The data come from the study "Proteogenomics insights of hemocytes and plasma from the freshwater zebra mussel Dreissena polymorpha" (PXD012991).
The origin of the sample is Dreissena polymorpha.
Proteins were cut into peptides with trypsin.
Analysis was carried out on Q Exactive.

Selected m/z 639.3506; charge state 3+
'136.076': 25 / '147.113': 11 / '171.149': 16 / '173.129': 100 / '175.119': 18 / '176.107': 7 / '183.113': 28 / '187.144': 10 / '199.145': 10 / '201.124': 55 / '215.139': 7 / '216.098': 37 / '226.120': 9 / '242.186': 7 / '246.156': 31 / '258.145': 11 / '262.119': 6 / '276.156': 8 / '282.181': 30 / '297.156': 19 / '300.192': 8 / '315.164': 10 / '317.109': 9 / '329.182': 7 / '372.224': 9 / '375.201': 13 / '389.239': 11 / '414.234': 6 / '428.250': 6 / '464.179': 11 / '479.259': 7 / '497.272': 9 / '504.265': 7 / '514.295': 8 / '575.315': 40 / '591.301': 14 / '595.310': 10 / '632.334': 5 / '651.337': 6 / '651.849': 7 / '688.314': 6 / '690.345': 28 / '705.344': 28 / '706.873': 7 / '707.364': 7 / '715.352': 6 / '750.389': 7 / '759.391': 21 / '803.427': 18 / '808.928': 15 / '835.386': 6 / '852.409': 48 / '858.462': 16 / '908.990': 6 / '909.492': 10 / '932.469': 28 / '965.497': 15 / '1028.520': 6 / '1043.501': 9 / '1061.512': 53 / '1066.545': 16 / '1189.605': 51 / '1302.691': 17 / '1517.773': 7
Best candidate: VTVVSQIKEELDSIEAR, near certain
Modified residues: none | Cleavages seen: 14 of 16 | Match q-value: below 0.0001 | Residues the ladder does not order: S5-Q6, S13-I14
Annotation: 171.15 internal VV-CO; 173.13 a2; 175.12 y1; 183.11 b2-H2O; 199.15 internal VV; 201.12 b2; 216.10 internal SQ; 242.19 internal IK; 246.16 y2; 258.15 internal KE; 282.18 b3-H2O; 300.19 b3; 329.18 internal SQI; 375.20 y3; 414.23 internal VVSQ; 428.25 internal VSQI; 575.32 y5; 595.31 y10++; 651.85 y11++; 690.35 y6; 706.87 y12-H2O++; 707.36 y12-NH3++; 750.39 y13-H2O++; 759.39 y13++; 803.43 y7; 808.93 y14++; 858.46 y15++; 908.99 y16++; 909.49 y16++ isotope; 932.47 y8; 1043.50 y9-H2O; 1061.51 y9; 1189.61 y10; 1302.69 y11; 1517.77 y13